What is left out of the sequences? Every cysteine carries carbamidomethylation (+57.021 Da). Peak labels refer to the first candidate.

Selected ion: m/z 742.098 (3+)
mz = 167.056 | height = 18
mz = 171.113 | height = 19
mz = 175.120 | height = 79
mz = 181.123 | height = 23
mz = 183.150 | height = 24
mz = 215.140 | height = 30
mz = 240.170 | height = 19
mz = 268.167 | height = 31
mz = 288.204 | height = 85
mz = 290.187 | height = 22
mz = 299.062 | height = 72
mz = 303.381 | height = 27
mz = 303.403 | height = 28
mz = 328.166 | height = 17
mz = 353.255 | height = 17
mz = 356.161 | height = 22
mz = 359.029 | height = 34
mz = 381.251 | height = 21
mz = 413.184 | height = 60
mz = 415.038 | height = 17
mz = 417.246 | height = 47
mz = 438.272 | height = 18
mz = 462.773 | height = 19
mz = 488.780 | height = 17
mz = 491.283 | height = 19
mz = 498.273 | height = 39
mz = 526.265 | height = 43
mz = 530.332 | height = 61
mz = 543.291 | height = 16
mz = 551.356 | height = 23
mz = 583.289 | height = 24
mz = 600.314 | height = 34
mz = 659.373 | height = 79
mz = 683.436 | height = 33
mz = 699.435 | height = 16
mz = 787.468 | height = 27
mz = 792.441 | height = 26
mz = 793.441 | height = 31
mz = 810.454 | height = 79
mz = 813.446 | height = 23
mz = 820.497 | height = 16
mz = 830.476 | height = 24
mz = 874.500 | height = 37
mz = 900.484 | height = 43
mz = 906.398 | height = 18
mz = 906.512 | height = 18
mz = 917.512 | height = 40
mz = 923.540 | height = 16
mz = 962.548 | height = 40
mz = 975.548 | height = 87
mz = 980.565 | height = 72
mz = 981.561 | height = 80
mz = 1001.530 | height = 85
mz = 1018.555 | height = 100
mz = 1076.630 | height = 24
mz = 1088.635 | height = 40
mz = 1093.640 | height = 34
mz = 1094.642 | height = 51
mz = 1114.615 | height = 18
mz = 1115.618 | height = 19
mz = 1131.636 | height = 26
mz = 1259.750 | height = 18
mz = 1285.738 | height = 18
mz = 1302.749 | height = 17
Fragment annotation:
m/z 175.120: y(1) +R
m/z 288.204: y(2) +I
m/z 417.246: y(3) +E
m/z 530.332: y(4) +L
m/z 659.373: y(5) +E
m/z 830.476: y(6) +K[Carbamyl]
m/z 917.512: y(7) +S
m/z 1018.555: y(8) +T
m/z 1131.636: y(9) +I
m/z 543.291: b(5)
m/z 600.314: b(6) +G
m/z 810.454: b(8) +PI
m/z 923.540: b(9) +I
m/z 980.565: b(10) +G
m/z 1093.640: b(11) +L
m/z 813.446: y(6)-NH3
m/z 900.484: y(7)-NH3
m/z 1001.530: y(8)-NH3
m/z 1114.615: y(9)-NH3
m/z 356.161: b(3)-NH3
m/z 413.184: b(4)-NH3
m/z 526.265: b(5)-NH3
m/z 583.289: b(6)-NH3
m/z 792.441: b(8)-H2O
m/z 906.512: b(9)-NH3
m/z 962.548: b(10)-H2O
m/z 1076.630: b(11)-NH3
m/z 171.113: int(GI)
m/z 215.140: int(IT)
m/z 268.167: int(IGP)
m/z 381.251: int(IGPI)
m/z 981.561: b(10) isotope
m/z 1115.618: y(9)-NH3 isotope
ID: QPFGIGPIIGLITSK[Carbamyl]ELEIR (confidence 0.90)
Mods: carbamylation on K15
Elemental formula: C102H170N26O29
Theoretical neutral mass: 2223.2627 Da
Matched intensity: 62%
Backbone bonds with an ion: 14 of 19
From protein: A-type ATP synthase subunit C (atpC, A0A2L1CCT0)
Residues: 348-367
Species: Methanococcus maripaludis
Observed mass: 2223.272 Da
Residues the ladder does not order: Q1-I5, P7-I8

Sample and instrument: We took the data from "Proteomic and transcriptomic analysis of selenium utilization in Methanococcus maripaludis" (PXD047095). Sampled organism(s): Methanococcus maripaludis. Sample conditions: strain: JJ (DSM 2067); genome: CP026606; material: cells; medium: McSe medium. The digesting enzyme was trypsin. Instrument and fragmentation method: Q Exactive, HCD.